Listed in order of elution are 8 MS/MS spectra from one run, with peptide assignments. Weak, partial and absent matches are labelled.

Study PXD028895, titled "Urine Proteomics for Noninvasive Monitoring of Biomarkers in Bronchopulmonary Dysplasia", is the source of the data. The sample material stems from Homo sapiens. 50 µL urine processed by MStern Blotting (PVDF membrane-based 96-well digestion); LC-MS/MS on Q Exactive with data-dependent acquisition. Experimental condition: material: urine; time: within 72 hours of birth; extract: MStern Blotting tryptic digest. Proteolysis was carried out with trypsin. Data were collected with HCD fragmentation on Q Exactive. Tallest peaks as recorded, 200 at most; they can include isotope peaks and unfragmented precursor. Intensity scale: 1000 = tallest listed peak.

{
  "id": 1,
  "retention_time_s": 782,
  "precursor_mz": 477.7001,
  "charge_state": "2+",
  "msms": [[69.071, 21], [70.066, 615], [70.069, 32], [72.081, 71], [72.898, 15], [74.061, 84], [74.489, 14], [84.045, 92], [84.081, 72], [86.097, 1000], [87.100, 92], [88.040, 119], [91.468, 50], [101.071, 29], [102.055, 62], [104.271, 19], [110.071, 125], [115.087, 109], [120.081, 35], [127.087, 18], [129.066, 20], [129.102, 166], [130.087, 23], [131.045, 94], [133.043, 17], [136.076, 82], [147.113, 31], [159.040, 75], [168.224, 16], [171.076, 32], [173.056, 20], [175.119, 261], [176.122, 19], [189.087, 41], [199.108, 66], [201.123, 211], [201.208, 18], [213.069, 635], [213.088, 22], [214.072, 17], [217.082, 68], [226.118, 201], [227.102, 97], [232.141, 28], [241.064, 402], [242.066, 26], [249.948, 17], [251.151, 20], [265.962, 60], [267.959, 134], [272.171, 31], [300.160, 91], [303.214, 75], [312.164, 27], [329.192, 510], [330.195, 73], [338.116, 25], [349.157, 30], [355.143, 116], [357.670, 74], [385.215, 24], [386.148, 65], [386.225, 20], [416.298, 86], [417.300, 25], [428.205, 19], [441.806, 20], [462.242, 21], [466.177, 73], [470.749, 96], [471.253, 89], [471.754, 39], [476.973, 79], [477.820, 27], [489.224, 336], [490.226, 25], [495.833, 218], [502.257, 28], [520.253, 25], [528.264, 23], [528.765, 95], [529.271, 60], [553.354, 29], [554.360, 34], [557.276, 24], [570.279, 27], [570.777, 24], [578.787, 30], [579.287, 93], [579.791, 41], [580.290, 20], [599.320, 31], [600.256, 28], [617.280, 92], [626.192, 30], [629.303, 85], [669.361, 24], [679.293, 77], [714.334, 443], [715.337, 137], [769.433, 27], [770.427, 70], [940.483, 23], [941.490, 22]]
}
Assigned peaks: imm P 70.066; imm Q-17 84.045; imm Q 101.071; imm C(cam) 133.043; y1 175.119; y1 M+1 176.122; a2 213.069; a2 M+1 214.072; int(PQ) 226.118; y2 232.141; b2 241.064; b2 M+1 242.066; y3-17 312.164; y3 329.192; y3 M+1 330.195; b3 338.116; y6-17^2 349.157; y6^2 357.670; int(PQC[Carbamidomethyl]) 386.148; b4 466.177; y4 489.224; y4 M+1 490.226; y5-17 600.256; y5 617.280; y6 714.334; y6 M+1 715.337
Rank 1: C[Pyro-carbamidomethyl]PPQC[Carbamidomethyl]PGR [75%]

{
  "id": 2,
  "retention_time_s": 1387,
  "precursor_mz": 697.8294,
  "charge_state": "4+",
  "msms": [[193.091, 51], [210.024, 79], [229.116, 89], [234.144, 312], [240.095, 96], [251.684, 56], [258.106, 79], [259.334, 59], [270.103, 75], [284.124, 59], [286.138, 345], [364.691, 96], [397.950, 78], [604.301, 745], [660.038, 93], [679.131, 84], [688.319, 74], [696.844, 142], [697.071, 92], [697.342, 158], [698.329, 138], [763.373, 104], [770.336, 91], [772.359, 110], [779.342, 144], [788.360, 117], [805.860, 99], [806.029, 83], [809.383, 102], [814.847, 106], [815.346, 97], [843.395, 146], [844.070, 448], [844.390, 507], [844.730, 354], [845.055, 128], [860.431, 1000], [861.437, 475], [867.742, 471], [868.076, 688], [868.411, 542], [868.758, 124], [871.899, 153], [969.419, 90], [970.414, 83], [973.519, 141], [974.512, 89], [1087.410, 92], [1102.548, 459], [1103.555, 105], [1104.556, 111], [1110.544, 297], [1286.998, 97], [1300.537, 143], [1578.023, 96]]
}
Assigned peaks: y2 234.144; b3-18 240.095; b3 258.106; int(PGE) 284.124; y7 763.373; y8-17 843.395; y24^3 844.070; y8 860.431; y8 M+1 861.437; y25^3 867.742; y25^3 M+1 868.076; y25^3 M+2 868.411; y9 973.519; y10 1102.548; y10 M+1 1103.555; y10 M+2 1104.556
Rank 1: GEAGGQAEAREN[Deamidated]GEEAKELPGETLESK at M+1 [85%]
Modified residues: deamidation on N12
Protein: Cell growth regulator with EF hand domain protein 1 (CGREF1, Q99674)
Order taken from the database: G1-E2, G4-K17, G21-E25, S26-K27

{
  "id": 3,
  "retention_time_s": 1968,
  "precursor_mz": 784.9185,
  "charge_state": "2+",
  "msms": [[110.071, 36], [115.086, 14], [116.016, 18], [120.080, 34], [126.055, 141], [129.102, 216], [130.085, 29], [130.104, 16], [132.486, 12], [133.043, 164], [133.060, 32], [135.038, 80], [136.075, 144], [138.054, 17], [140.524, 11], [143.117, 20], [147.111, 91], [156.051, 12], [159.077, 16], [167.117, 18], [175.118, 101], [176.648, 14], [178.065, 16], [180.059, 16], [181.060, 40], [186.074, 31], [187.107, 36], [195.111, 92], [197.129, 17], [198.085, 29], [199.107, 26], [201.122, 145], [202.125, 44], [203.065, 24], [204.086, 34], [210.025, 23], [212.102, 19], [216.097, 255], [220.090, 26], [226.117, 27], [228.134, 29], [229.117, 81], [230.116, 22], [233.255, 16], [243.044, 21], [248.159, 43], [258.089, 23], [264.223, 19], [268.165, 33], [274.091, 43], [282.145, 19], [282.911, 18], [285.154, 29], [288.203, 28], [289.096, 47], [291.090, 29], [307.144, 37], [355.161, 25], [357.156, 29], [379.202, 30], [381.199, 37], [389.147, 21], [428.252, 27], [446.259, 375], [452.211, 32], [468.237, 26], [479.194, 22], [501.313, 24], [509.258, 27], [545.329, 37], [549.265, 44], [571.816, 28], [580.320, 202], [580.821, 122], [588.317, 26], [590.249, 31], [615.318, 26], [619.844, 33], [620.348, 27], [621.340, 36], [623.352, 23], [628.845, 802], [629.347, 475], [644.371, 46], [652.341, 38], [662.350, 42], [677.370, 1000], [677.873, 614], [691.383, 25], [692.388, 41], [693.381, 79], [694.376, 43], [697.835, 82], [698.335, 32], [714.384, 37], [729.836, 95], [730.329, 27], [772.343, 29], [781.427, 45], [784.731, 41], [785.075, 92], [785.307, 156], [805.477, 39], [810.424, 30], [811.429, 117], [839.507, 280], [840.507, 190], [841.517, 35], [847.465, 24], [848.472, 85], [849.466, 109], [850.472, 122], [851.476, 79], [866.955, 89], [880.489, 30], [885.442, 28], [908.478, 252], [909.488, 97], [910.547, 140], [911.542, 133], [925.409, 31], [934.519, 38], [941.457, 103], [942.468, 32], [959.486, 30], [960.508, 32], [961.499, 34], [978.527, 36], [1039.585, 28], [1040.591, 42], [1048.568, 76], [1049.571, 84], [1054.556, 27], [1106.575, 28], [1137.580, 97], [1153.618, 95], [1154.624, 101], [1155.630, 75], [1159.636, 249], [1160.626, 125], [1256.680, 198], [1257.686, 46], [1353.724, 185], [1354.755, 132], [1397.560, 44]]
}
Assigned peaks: imm F 120.080; y1-18 129.102; y1-17 130.085; y1-18 M+1 130.104; y1 147.111; int(PP-28) 167.117; int(PP) 195.111; int(VP) 197.129; b2-18 198.085; int(PT) 199.107; b2 216.097; int(QP) 226.117; y2 248.159; a3 285.154; int(PQE) 355.161; y4-18 428.252; y4 446.259; int(PPQE) 452.211; y5 545.329; int(PPPQE) 549.265; y10^2 580.320; y10^2 M+1 580.821; y11-18^2 619.844; y11-18^2 M+1 620.348; y11^2 628.845; y11^2 M+1 629.347; int(PPPQEI) 662.350; y12^2 677.370; y12^2 M+1 677.873; y6 692.388; y7 805.477; y8 934.519; y10 1159.636; y11 1256.680; y11 M+1 1257.686; y12 1353.724
Rank 1: SQPPPQEIFVPTTK [99%]
Modified residues: none
Precursor error: -1.4 ppm
Protein: Small proline-rich protein 3 (SPRR3, Q9UBC9)
Termini: one end was not made by the enzyme
Order taken from the database: S1-Q2, P5-Q6, P11-T12

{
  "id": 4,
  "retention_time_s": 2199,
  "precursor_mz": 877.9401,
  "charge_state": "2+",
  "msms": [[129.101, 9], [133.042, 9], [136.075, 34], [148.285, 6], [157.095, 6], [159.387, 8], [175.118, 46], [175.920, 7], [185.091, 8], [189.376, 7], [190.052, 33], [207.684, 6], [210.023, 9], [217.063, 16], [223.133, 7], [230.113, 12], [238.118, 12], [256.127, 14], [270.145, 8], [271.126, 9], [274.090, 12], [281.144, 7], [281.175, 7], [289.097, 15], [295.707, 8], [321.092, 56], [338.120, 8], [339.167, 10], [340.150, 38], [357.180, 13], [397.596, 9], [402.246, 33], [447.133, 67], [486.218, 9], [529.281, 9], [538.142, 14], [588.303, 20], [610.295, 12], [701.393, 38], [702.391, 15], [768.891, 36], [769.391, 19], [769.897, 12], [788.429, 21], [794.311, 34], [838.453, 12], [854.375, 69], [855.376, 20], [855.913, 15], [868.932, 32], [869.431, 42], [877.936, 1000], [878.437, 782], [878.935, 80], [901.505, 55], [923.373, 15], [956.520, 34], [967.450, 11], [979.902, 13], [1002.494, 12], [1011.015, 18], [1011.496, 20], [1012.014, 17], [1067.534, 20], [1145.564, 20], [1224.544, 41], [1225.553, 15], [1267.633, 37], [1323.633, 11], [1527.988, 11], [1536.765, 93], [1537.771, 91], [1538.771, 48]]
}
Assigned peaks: imm Y 136.075; y1 175.118; b4 610.295; y6 701.393; y6 M+1 702.391; y7 788.429; b6 854.375; b6 M+1 855.376; p-18^2 868.932; p-17^2 869.431; p^2 877.936; p^2 M+1 878.437; p^2 M+2 878.935; y8 901.505; b7 967.450; y10 1145.564
Rank 1: [Formyl]-VYYREDLSPSITQR [35%]

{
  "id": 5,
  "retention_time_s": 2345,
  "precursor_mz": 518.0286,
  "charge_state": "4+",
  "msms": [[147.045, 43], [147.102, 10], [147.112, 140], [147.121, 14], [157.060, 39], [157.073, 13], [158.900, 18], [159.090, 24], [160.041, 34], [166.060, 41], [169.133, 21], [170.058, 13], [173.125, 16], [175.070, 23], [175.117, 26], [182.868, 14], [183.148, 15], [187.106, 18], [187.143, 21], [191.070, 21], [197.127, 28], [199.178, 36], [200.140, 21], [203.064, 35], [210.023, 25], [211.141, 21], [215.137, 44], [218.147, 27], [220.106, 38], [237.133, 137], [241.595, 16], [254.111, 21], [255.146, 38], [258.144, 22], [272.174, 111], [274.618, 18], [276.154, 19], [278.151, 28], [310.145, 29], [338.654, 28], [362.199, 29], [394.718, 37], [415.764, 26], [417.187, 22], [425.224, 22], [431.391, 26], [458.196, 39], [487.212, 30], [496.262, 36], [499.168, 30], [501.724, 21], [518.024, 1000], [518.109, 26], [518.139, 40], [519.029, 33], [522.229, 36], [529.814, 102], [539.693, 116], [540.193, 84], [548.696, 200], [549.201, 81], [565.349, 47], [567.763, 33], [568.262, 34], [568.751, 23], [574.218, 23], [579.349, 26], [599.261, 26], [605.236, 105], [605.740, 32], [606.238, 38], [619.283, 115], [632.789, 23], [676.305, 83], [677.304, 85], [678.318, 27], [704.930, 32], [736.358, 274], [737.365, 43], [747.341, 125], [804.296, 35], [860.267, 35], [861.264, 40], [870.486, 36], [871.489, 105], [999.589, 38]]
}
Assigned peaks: y1 147.112; y2-17 258.144; y5^2 310.145; y6^2 338.654; y3 362.199; b7^2 415.764; y4 522.229; b9^2 529.814; b10^2 579.349; y5 619.283; y6 676.305; y6 M+1 677.304; y7 747.341
Rank 1: SKKYPLLLDVYAGPC[Carbamidomethyl]SQK at M+2 [99%]
Modified residues: carbamidomethylation on C15
Protein: Dipeptidyl peptidase 4 (DPP4, P27487)
Order taken from the database: S1-L7, L8-D9, S16-Q17

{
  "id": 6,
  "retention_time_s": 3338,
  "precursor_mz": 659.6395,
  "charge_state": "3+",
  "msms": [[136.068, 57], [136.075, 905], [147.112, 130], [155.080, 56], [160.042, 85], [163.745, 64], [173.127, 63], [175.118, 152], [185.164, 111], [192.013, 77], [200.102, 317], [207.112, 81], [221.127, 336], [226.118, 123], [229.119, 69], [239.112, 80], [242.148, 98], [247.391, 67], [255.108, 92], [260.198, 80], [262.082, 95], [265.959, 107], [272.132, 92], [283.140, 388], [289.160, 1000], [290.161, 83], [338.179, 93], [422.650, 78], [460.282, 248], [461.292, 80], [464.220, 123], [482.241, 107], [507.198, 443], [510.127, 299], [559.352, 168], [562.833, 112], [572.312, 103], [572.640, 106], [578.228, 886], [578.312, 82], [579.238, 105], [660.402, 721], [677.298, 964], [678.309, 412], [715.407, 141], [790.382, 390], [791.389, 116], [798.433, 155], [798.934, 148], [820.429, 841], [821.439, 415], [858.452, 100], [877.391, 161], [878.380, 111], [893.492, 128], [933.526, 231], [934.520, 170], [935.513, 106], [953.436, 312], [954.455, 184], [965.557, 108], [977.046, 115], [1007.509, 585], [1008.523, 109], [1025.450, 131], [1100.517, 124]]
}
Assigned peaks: imm Y 136.075; y1 175.118; int(AQ) 200.102; a2 207.112; y2-17 272.132; int(PAN) 283.140; y2 289.160; y2 M+1 290.161; b4 464.220; y4 507.198; y5 578.228; y6 677.298; y7 790.382; y7 M+1 791.389; b8 877.391; y8 953.436; y9 1100.517
Rank 1: YAQTPANMFYIVACDNR [99%]
Modified residues: none
Precursor error: +2.3 ppm
Protein: Non-secretory ribonuclease (RNASE2, P10153)
Order taken from the database: Y1-T4, P5-M8, C14-D15

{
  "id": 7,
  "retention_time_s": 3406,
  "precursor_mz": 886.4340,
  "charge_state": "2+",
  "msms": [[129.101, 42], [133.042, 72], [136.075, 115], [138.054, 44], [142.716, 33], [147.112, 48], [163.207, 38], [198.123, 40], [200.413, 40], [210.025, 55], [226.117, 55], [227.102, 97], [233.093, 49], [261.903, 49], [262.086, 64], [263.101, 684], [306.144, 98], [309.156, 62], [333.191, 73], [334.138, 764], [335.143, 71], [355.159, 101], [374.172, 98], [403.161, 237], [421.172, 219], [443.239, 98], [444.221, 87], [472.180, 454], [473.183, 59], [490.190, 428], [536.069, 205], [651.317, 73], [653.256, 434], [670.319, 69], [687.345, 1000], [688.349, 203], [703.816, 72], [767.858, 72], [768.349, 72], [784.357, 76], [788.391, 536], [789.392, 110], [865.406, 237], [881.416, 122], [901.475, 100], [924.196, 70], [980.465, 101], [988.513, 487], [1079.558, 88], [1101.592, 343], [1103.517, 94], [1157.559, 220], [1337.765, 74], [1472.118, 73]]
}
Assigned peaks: y1-18 129.101; imm Y 136.075; y1 147.112; int(PE) 227.102; b2 263.101; a3 306.144; y2 333.191; b3 334.138; b3 M+1 335.143; int(PEQ) 355.159; b4-18 403.161; b4 421.172; y3-18 443.239; y3-17 444.221; b5-18 490.190; b6-18 653.256; y5-17 670.319; y5 687.345; y5 M+1 688.349; b7 784.357; y6 788.391; y6 M+1 789.392; y7 901.475; y8 988.513; y9 1101.592
Rank 1: [Formyl]-YAASSYLSLTPEQWK [90%]
Modified residues: formylation on the N-terminus
Precursor error: +3.9 ppm
Order taken from the database: Y1-A2, S5-Y6, P11-Q13

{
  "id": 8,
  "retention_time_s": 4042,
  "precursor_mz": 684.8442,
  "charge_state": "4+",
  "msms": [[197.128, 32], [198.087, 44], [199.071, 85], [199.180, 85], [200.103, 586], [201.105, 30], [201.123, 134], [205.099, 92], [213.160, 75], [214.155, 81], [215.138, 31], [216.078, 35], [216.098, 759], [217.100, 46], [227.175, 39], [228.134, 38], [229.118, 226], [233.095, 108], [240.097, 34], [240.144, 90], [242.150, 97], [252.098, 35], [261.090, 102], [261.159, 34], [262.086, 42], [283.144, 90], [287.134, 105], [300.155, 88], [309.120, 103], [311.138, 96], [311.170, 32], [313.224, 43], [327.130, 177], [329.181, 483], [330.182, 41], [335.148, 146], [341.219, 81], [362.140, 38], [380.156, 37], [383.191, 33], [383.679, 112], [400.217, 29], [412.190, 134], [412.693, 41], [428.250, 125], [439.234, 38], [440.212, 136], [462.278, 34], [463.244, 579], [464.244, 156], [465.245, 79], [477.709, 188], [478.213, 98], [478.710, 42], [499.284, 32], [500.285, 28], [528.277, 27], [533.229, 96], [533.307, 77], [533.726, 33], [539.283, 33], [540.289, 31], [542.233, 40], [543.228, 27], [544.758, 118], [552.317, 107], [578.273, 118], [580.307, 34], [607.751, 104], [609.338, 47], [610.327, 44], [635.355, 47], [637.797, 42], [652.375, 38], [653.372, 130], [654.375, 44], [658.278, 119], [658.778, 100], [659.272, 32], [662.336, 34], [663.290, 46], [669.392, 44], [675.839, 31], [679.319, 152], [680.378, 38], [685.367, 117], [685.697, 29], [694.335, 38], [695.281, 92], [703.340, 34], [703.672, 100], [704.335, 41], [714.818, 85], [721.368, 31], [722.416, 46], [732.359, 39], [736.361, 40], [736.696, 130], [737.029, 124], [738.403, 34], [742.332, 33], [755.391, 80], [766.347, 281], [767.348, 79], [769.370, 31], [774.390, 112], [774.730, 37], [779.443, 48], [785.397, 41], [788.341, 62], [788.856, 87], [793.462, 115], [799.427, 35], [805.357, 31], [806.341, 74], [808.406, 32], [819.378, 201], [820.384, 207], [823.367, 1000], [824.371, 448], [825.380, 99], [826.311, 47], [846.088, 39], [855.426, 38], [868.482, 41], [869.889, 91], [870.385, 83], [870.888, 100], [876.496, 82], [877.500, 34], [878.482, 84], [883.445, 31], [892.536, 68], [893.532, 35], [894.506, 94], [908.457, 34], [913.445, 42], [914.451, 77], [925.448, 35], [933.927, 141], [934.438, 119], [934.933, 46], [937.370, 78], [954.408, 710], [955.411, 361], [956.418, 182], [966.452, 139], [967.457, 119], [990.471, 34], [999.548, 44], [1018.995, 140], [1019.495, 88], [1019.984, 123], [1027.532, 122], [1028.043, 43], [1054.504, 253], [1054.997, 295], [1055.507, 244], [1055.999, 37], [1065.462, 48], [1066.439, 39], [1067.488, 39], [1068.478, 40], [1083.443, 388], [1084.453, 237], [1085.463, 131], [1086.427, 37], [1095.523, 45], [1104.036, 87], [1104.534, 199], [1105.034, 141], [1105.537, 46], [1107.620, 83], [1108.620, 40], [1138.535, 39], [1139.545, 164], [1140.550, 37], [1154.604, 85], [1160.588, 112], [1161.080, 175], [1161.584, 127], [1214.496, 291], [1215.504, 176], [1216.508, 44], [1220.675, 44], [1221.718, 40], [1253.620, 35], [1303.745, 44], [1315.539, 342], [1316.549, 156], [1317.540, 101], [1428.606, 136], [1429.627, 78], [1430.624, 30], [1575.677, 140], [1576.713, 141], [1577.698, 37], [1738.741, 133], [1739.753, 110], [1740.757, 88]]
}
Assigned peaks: int(LT-18) 197.128; int(QS-18) 198.087; b2 200.103; b2 M+1 201.105; int(TM-28) 205.099; int(LV) 213.160; int(QL-28) 214.155; int(LT) 215.138; int(QS) 216.098; int(QS) M+1 217.100; int(VAG) 228.134; int(TM) 233.095; int(QL) 242.150; int(ME) 261.090; int(FL) 261.159; int(YF-28) 283.144; b3 287.134; int(YF) 311.138; int(SQL-18) 311.170; int(SQL) 329.181; int(SQL) M+1 330.182; int(QLV) 341.219; int(TME) 362.140; y6^2 383.679; y7^2 412.190; y7^2 M+1 412.693; int(SQLV) 428.250; int(KYF) 439.234; y3 463.244; y3 M+1 464.244; y3 M+2 465.245; y8^2 477.709; y8^2 M+1 478.213; y8^2 M+2 478.710; a5 500.285; b5 528.277; y9-18^2 533.229; y9-18^2 M+1 533.726; y9^2 542.233; int(IKYF) 552.317; y4 578.273; y10^2 607.751; b6-18 609.338; b6-17 610.327; y11^2 658.278; y11^2 M+1 658.778; y5 679.319; b7-18 680.378; y18^3 703.340; y18^3 M+1 703.672; y12^2 714.818; y19^3 736.361; y19^3 M+1 736.696; y19^3 M+2 737.029; b8 755.391; y6 766.347; y6 M+1 767.348; y13^2 788.341; y7-18 805.357; y7-17 806.341; y7 823.367; y7 M+1 824.371; y7 M+2 825.380; b9 868.482; y14^2 869.889; y14^2 M+1 870.385; y14^2 M+2 870.888; y15^2 933.927; y8-17 937.370; y8 954.408; y8 M+1 955.411; y8 M+2 956.418; y16^2 990.471; y17^2 1018.995; y17^2 M+1 1019.495; b19-17^2 1019.984; y18^2 1054.504; y18^2 M+1 1054.997; y18^2 M+2 1055.507; y9-18 1065.462; y9-17 1066.439; y9 1083.443; y9 M+1 1084.453; y9 M+2 1085.463; y19-17^2 1095.523; y19^2 1104.036; y19^2 M+1 1104.534; y19^2 M+2 1105.034; y19^2 M+3 1105.537; y20^2 1160.588; y20^2 M+1 1161.080; y20^2 M+2 1161.584; y10 1214.496; y10 M+1 1215.504; y10 M+2 1216.508; y11 1315.539; y11 M+1 1316.549; y12 1428.606; y13 1575.677; y14 1738.741; y14 M+1 1739.753; y14 M+2 1740.757
Rank 1: AQSQLVAGIKYFLTMEMGSTDC[Carbamidomethyl]RK at M+2 [99%]
Modified residues: carbamidomethylation on C22
Protein: Cystatin-M (CST6, Q15828)
Order taken from the database: A1-Q2, C22-K24